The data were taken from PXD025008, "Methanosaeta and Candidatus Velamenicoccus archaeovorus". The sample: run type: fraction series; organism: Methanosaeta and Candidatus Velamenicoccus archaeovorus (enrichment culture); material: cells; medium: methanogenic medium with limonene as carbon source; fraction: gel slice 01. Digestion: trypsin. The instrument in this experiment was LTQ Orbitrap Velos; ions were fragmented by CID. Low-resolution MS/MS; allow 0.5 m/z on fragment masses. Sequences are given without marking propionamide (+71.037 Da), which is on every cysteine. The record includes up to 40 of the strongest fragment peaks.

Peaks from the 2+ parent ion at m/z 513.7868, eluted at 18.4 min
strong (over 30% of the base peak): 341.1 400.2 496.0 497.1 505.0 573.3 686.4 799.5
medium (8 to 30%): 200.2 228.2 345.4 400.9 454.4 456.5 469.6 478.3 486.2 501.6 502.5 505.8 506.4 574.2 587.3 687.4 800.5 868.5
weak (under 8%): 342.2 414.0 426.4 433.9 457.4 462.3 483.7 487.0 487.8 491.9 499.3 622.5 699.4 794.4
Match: NLILSSHSR
Probability correct: 99%
Modified residues: none | Chemical formula: C43H75N15O14 | Precursor mass error: -2.7 ppm | Matched intensity: 55% | Bonds covered: 4 of 8 | Measured neutral mass: 1025.559 Da
Peaks accounted for: 486.2 (y4) | 573.3 (y5) | 686.4 (y6) | 799.5 (y7) | 400.2 (y7^2) | 228.2 (b2) | 341.1 (b3) | 454.4 (b4) | 200.2 (a2) | 426.4 (a4) | 505.0 (parent-18^2) | 574.2 (y5 isotope) | 687.4 (y6 isotope)